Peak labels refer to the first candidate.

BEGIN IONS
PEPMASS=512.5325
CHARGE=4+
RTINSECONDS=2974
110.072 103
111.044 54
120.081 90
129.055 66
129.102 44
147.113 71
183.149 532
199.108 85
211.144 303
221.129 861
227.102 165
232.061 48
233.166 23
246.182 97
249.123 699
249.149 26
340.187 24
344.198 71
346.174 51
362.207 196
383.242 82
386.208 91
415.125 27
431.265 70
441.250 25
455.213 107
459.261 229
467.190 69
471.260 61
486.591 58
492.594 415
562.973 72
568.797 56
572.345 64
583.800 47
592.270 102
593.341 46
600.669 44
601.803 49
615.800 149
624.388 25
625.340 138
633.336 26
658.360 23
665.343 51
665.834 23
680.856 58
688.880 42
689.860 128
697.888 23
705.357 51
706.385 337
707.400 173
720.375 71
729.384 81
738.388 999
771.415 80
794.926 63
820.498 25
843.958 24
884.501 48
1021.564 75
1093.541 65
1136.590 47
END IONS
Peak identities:
ion	m/z
y1 +K	147.113
y2 +V	246.182
y3 +H	383.242
y5 +QL	624.388
y6 +M(ox)	771.415
y7 +I	884.501
y8 +H	1021.564
y9 +D	1136.590
y9++	568.797
y10++ +I	625.340
y11++ +E	689.860
y12++ +P	738.388
y12+++	492.594
y13++ +L	794.926
b2 +TF	249.123
b3 +L	362.207
b4 +P	459.261
b5 +L	572.345
y1-H2O	129.102
y10-CH4SO++	593.341
y11-H2O++	680.856
y12-CH4SO++	706.385
y12-H2O++	729.384
b3-H2O	344.198
b4-H2O	441.250
a2	221.129
a4	431.265
internal LP-CO	183.149
internal PE-CO	199.108
internal LP	211.144
internal PE	227.102
internal LPE	340.187
internal PEID	455.213
internal PEIDH	592.270
internal PEIDHI	705.357
imm(H)	110.072
imm(F)	120.081
Putative peptide: TFLPLPEIDHIM(ox)QLHVK, 0.99
Elemental formula: C95H151N23O25S
Precursor mass error: +1.8 ppm
Explained intensity: 82%
Precursor neutral mass: 2046.101 Da

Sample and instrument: The material is from Homo sapiens. Fragmentation mode: HCD.